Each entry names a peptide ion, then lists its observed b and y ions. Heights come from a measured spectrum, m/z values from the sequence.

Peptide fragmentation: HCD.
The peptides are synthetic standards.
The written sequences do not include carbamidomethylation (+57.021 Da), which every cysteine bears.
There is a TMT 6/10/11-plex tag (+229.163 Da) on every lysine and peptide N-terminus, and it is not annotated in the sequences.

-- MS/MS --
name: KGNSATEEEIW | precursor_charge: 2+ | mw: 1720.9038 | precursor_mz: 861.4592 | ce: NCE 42
# M/Z,height,Annotation
205.10,25,y1
318.18,6,y2
458.78,49,b5^2
509.31,62,b6^2
573.83,100,b7^2
587.43,17,b1
638.35,65,b8^2
644.45,4,b2
702.87,18,b9^2
758.49,10,b3
845.52,8,b4
916.56,9,b5
1017.61,6,b6
1146.65,9,b7
1275.69,7,b8
1404.74,2,b9

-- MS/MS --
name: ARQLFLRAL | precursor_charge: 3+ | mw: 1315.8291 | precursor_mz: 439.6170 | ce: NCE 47
# M/Z,height,Annotation
132.10,51,y1
203.14,13,y2
229.16,78,b2^2
293.19,69,b3^2
301.21,99,b1
349.73,66,b4^2
359.24,75,y3
423.26,66,b5^2
457.31,100,b2
472.32,71,y4
479.81,18,b6^2
585.37,6,b3
619.39,97,y5
698.45,16,b4
732.48,26,y6
845.52,13,b5
860.54,12,y7

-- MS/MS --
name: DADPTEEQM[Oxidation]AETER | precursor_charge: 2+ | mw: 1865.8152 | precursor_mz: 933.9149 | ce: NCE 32
# M/Z,height,Annotation
175.12,9,y1
304.16,1,y2
345.20,13,b1
405.21,6,y3
416.23,6,b2
531.26,100,b3
534.25,1,y4
605.29,3,y5
729.36,2,b5
858.40,7,b6
880.38,5,y7
987.45,6,b7
1009.43,2,y8
1115.51,4,b8
1262.54,1,b9
1336.57,28,y11
1451.60,1,y12
1462.62,1,b11
1522.63,3,y13
1692.71,1,b13

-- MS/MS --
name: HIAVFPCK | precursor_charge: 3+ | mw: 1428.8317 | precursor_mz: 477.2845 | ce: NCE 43
# M/Z,height,Annotation
184.12,3,b1^2
240.66,14,b2^2
268.66,1,y2^2
276.18,18,b3^2
317.18,14,y3^2
367.23,100,b1
376.28,39,y1
480.31,50,b2
536.31,66,y2
551.35,77,b3
633.36,39,y3
650.42,19,b4
780.43,2,y4
797.49,1,b5

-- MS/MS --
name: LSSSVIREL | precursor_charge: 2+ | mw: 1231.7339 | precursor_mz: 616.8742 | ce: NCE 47
# M/Z,height,Annotation
132.10,9,y1
261.14,2,y2
343.25,29,b1
417.25,13,y3
430.29,16,b2
486.81,8,b7^2
517.32,27,b3
530.33,8,y4
551.33,2,b8^2
604.35,100,b4
629.40,4,y5
703.42,45,b5
716.43,4,y6
803.46,6,y7
816.50,8,b6
890.49,18,y8

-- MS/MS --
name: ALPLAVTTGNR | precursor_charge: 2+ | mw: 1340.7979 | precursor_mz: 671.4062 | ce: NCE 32
# M/Z,height,Annotation
175.12,19,y1
301.21,57,b1
346.18,2,y3
414.29,68,b2
447.23,2,y4
464.76,2,y9^2
521.31,3,y10^2
548.28,5,y5
624.43,9,b4
647.35,8,y6
695.47,18,b5
718.38,9,y7
794.53,17,b6
831.47,4,y8
895.58,6,b7
928.52,100,y9
996.63,3,b8
1041.61,22,y10
1167.69,8,b10

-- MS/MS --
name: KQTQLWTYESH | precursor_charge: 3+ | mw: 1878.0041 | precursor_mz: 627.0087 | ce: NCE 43
# M/Z,height,Annotation
156.08,100,y1
243.11,27,y2
294.22,3,b1^2
358.25,6,b2^2
372.15,2,y3
408.77,16,b3^2
472.80,58,b4^2
529.34,29,b5^2
535.21,1,y4
587.43,4,b1
622.38,7,b6^2
672.91,4,b7^2
715.49,2,b2
816.53,2,b3
944.59,5,b4
1057.68,3,b5

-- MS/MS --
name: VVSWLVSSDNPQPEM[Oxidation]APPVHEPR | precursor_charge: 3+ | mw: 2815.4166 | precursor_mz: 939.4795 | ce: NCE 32
# M/Z,height,Annotation
175.12,9,y1
272.17,55,y2
329.24,18,b1
401.21,9,y3
416.23,36,y7^2
428.31,18,b2
515.34,18,b3
538.27,27,y4
638.31,73,y11^2
701.42,45,b4
734.39,18,y6
750.87,27,y13^2
814.50,100,b5
831.45,100,y7
902.48,27,y8
913.57,91,b6
1000.60,27,b7
1049.52,18,y9
1202.66,45,b9
1275.61,100,y11
1316.70,64,b10
1541.82,18,b12

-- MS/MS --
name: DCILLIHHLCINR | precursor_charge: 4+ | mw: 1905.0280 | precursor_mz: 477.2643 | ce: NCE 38
# M/Z,height,Annotation
175.12,9,y1
289.16,4,y2
345.20,28,b1
402.25,6,y3
406.71,28,y6^2
475.24,40,y7^2
505.23,100,b2
531.78,7,y8^2
562.28,24,y4
588.33,9,y9^2
618.31,44,b3
644.87,6,y10^2
675.36,46,y5
731.40,12,b4
812.42,59,y6
844.48,3,b5
949.48,14,y7
1062.56,2,y8

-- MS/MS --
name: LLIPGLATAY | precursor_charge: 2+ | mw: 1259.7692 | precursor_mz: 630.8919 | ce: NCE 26
# M/Z,height,Annotation
182.08,9,y1
253.12,13,y2
354.17,5,y3
425.20,1,y4
456.34,5,b2
569.42,100,b3
692.36,9,y7
723.50,50,b5
836.58,35,b6
907.62,32,b7
1008.67,17,b8
1079.70,3,b9

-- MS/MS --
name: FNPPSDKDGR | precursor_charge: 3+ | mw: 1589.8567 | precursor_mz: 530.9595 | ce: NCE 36
# M/Z,height,Annotation
175.12,12,y1
232.14,100,y2
347.17,2,y3
352.72,27,y4^2
377.24,16,b1
410.23,2,y5^2
491.28,50,b2
502.27,4,y7^2
550.80,30,y8^2
588.33,3,b3
607.82,17,y9^2
622.86,5,b7^2
680.37,89,b8^2
704.43,2,y4
708.88,14,b9^2
772.42,4,b5
887.45,15,b6
906.48,2,y6
1003.54,4,y7
1100.59,5,y8